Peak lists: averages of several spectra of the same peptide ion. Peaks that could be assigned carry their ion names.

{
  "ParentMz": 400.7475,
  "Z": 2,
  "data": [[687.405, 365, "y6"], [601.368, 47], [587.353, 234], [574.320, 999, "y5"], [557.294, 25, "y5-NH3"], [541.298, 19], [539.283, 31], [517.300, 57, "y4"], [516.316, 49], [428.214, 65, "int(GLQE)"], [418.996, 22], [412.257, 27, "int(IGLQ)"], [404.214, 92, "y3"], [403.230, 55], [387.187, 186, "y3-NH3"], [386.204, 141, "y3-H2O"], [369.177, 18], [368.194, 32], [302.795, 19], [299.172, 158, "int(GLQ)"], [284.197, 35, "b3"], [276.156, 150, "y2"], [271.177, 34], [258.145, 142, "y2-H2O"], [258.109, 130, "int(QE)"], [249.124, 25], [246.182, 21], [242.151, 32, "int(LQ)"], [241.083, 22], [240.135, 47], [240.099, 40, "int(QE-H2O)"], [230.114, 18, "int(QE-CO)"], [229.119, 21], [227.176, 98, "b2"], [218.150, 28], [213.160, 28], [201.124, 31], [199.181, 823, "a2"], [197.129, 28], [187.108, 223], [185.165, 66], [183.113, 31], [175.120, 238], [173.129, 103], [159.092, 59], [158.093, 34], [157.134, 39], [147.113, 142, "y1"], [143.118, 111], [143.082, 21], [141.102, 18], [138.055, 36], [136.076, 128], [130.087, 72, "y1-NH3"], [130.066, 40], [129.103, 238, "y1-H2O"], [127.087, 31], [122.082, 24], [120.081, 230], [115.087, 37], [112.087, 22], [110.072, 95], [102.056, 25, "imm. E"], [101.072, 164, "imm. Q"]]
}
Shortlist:
  IIGLQEK (prob. 0.99)
PTMs: none | Elemental formula: C36H65N9O11 | Intensity explained: 64% | Bond coverage: 6 of 6

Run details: Origin (species): Escherichia coli. Method used for fragmentation: HCD.